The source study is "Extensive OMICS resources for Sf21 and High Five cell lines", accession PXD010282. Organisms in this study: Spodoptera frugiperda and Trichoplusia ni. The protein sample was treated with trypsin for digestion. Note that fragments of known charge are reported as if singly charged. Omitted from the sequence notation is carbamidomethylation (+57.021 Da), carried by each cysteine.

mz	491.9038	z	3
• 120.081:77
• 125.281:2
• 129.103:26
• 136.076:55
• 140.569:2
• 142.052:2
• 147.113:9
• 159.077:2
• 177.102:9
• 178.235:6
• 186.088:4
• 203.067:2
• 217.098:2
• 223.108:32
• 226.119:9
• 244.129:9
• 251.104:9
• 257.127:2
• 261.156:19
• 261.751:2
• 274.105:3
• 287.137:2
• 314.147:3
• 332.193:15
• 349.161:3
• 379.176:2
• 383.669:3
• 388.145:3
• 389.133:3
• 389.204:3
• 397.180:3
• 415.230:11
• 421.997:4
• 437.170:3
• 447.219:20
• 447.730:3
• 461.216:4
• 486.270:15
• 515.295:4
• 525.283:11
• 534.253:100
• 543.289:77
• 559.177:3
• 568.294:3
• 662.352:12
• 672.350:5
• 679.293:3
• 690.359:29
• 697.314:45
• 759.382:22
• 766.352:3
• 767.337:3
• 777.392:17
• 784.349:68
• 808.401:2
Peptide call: KTGGAAGFSYSDANK
Assignment confidence: 99%
Mods: none
Elemental formula: C63H96N18O23
Calculated monoisotopic mass: 1472.6896 Da
Error: -0.0 ppm
Intensity explained: 89%
Bond coverage: 10 of 14
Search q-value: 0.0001
Measured neutral mass: 1472.690 Da
Stretches of unproven order: K1-A5
Peak identities: immonium F = 120.081; y1-H2O = 129.103; immonium Y = 136.076; y1 = 147.113; int(TG) = 159.077; int(AN) = 186.088; int(SD) = 203.067; int(SY-CO) = 223.108; y2-NH3 = 244.129; int(SY) = 251.104; int(GGAA) = 257.127; y2 = 261.156; int(SDA) = 274.105; int(TGGA) = 287.137; y3 = 332.193; y6++ = 349.161; y7-H2O++ = 383.669; int(SDAN) = 388.145; b9++ = 389.204; b5 = 415.230; int(YSDA) = 437.170; y4 = 447.219; b6 = 486.270; a7 = 515.295; b7-H2O = 525.283; y5 = 534.253; b7 = 543.289; b8-H2O = 672.350; b8 = 690.359; y6 = 697.314; b9-H2O = 759.382; b9 = 777.392; y7 = 784.349